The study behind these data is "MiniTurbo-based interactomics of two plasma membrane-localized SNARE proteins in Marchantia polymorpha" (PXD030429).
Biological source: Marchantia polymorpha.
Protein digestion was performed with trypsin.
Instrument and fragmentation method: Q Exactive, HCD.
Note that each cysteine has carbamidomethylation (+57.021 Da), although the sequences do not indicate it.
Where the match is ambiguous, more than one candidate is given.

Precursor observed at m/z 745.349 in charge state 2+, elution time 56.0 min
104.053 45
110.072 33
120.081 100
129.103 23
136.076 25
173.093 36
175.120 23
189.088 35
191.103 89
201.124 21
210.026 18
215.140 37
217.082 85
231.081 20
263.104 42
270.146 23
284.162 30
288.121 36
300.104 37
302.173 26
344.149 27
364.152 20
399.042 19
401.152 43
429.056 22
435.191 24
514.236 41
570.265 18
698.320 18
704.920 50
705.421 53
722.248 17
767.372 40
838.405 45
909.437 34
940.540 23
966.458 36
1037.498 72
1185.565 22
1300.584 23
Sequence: SSLAAEHAAAGAFDTA, probability 90%
Chemical formula: C63H96N18O24 | Calculated mass: 1488.6845 Da | Explained intensity: 41% | Backbone bonds with an ion: 6 of 15 | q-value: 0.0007 | Precursor neutral mass: 1488.683 Da | Order taken from the database: S1-A8, F13-D14, T15-A16
Marked peaks:
104.053 45 ?
110.072 33 immonium H
120.081 100 immonium F
129.103 23 ?
136.076 25 ?
173.093 36 y(2)-H2O
175.120 23 ?
189.088 35 ?
191.103 89 y(2)
201.124 21 ?
210.026 18 ?
215.140 37 ?
217.082 85 ?
231.081 20 ?
263.104 42 ?
270.146 23 b(3)-H2O
284.162 30 ?
288.121 36 y(3)-H2O
300.104 37 ?
302.173 26 ?
344.149 27 ?
364.152 20 int FDT
399.042 19 ?
401.152 43 ?
429.056 22 ?
435.191 24 y(4)-H2O
514.236 41 ?
570.265 18 ?
698.320 18 ?
704.920 50 ?
705.421 53 ?
722.248 17 ?
767.372 40 b(8)
838.405 45 b(9)
909.437 34 b(10)
940.540 23 ?
966.458 36 b(11)
1037.498 72 b(12)
1185.565 22 ?
1300.584 23 ?